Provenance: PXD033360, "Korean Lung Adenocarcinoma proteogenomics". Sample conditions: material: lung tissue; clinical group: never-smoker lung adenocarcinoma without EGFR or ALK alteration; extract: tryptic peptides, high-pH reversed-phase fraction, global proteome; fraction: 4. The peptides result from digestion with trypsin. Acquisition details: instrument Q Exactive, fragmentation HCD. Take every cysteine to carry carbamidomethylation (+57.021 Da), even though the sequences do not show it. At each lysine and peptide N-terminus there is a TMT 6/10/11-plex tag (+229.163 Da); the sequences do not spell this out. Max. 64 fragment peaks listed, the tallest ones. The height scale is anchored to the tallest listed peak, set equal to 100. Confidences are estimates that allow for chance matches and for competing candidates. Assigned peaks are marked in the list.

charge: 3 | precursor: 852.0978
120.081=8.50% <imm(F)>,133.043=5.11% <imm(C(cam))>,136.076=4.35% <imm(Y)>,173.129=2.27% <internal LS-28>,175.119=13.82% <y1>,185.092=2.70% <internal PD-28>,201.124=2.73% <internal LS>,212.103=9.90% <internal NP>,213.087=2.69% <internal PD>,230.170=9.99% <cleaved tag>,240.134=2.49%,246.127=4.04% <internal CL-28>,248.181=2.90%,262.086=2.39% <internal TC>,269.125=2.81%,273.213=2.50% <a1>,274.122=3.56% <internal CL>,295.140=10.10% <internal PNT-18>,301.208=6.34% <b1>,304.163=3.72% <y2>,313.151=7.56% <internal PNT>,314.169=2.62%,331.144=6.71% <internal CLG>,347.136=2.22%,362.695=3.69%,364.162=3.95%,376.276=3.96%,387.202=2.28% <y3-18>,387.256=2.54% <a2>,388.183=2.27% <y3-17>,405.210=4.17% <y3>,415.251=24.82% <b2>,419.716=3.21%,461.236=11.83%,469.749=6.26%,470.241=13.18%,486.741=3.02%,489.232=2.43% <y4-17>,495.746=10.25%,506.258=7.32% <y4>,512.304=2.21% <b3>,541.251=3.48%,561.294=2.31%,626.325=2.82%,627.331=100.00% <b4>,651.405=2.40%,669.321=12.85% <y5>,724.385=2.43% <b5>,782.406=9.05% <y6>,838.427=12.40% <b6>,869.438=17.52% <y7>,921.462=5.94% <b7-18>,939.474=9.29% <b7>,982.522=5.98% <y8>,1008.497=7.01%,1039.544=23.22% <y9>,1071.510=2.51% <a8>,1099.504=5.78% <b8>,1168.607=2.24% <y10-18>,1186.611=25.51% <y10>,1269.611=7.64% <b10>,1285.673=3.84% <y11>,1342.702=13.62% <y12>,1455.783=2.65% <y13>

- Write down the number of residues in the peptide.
  Its length is 21 residues.

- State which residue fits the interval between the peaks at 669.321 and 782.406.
  Taking the difference yields 113.085, in agreement with leucine or isoleucine (L/I), residue mass 113.084.

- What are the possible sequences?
  ANPDPNTCLGVFGLSLYTTER
Match confidence: high, 99%
Competing matches: n/a

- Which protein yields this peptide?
  Transformer-2 protein homolog alpha (TRA2A, Q13595), residues 113 to 133.

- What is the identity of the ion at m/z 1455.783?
  The peak at m/z 1455.783 is assigned to y13, which represents the last 13 residues (LGVFGLSLYTTER), charge 1+.

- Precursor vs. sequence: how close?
  We calculate m/z 852.0985, so the error is -0.8 ppm.

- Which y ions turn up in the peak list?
  y1, y2, y3, y4, y5, y6, y7, y8, y9, y10, y11, y12 and y13.